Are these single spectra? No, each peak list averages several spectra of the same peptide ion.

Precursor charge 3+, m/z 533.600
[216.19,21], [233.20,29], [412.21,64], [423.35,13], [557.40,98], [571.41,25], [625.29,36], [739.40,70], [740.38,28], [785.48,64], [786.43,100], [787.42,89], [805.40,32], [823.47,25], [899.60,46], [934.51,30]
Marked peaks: 739.40: y6, 823.47: y7-NH3, 740.38: y6 isotope
ID: TIVMAGSVTDNFSTR
Certainty: 60%

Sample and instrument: The biological material was derived from Escherichia coli. Fragment ions were generated by HCD. The fragment scans are low resolution (about ±0.5 m/z).